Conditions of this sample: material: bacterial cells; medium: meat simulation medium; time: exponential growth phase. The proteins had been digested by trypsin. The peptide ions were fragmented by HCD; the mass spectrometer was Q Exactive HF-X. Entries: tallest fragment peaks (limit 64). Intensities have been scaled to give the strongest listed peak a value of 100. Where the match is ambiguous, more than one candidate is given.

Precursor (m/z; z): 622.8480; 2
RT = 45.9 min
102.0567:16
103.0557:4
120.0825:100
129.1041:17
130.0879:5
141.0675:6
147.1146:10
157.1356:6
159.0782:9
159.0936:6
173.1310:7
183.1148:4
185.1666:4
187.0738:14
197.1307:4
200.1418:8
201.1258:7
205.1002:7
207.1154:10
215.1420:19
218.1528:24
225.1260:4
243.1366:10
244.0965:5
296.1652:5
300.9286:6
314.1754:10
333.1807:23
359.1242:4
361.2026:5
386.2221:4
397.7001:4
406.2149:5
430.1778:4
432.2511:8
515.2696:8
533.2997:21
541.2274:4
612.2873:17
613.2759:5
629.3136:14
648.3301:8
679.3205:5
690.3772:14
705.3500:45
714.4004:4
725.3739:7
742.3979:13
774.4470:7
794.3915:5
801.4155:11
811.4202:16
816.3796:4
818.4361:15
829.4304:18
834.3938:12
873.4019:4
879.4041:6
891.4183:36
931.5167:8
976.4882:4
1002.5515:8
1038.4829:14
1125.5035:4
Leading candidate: ELAIQTAEELK
Conf.: confident
Modifications: none | Error: +12.4 ppm | Bond coverage: 5 of 10 | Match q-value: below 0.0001 | Measured neutral mass: 1243.681 Da | Order not fixed by the main ion series: E1-L2, T6-L10
Assigned peaks:
  147.1146 y1
  690.3772 y6
  818.4361 y7
  931.5167 y8
  1002.5515 y9
  243.1366 b2
  314.1754 b3
  129.1041 y1-H2O
  130.0879 y1-NH3
  801.4155 y7-NH3
  225.1260 b2-H2O
  296.1652 b3-H2O
  102.0567 a1
  215.1420 a2
Probable second peptide in the scan: KAWENLSFGEGDTVDAK (3+), giving b2 200.1418, y2 218.1528, y3 333.1807, b3 386.2221, y4 432.2511, b4 515.2696, y5 533.2997, b5 629.3136, y6 648.3301, y7 705.3500, b6 742.3979, b7 829.4304, y8 834.3938, y9 891.4183, y10 1038.4829